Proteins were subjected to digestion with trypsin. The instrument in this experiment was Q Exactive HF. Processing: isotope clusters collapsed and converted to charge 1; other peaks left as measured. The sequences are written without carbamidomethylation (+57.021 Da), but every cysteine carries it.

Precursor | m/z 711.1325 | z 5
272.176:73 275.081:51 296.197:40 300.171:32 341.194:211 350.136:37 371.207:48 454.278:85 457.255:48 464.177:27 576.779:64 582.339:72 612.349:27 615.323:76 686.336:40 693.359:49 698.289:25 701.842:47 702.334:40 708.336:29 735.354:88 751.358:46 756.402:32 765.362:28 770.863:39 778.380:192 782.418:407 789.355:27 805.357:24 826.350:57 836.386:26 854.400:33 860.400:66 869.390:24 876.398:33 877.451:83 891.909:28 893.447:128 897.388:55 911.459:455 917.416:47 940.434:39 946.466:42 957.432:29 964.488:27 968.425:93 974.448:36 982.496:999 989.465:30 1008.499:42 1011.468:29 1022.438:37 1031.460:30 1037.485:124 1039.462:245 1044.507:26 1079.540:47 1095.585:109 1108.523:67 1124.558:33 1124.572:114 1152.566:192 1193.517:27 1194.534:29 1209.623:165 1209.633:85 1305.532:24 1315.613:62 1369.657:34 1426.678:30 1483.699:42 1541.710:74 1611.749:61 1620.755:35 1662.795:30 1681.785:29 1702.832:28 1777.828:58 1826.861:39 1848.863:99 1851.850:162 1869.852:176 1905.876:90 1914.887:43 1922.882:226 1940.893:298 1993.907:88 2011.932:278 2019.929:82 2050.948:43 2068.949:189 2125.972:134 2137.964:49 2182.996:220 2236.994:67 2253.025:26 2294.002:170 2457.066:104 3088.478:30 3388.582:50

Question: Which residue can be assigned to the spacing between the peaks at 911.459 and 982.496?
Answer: Gap of 71.037 observed, consistent with residue mass 71.037 for alanine (A).

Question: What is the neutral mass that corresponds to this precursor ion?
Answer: A neutral mass of 3550.626 Da follows from (m/z − 1.00728) × 5.

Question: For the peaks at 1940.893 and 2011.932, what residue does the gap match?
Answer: The spacing comes out at 71.039. That corresponds to alanine (A), residue mass 71.037.

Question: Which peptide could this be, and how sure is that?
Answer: YGENPHQAAALYVSHSGSAAGGGCGGLAEAEQLHGK, 99%

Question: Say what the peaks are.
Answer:
341.194 → y3
454.278 → y4
582.339 → y5
782.418 → y7
911.459 → y8
982.496 → y9
1095.585 → y10
1209.623 → y12
1369.657 → y13
1426.678 → y14
1483.699 → y15
770.863 → y16²⁺
1611.749 → y17
1826.861 → y20
2050.948 → y22
2137.964 → y23
3088.478 → y32
3388.582 → y35
350.136 → b3
464.177 → b4
698.289 → b6
826.350 → b7
897.388 → b8
968.425 → b9
1039.462 → b10
576.779 → b11²⁺
1315.613 → b12
751.358 → b14²⁺
891.909 → b17²⁺
1869.852 → b18
1940.893 → b19
2011.932 → b20
2068.949 → b21
2125.972 → b22
2182.996 → b23
2457.066 → b26
893.447 → y8-H2O
964.488 → y9-H2O
1022.438 → b10-NH3
1620.755 → b15-H2O
854.400 → b16-H2O²⁺
1851.850 → b18-H2O
1922.882 → b19-H2O
1993.907 → b20-H2O
869.390 → a8
940.434 → a9
1011.468 → a10
275.081 → internal GGC

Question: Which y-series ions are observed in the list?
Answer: y3, y4, y5, y7, y8, y9, y10, y12, y13, y14, y15, y16, y17, y20, y22, y23, y32 and y35.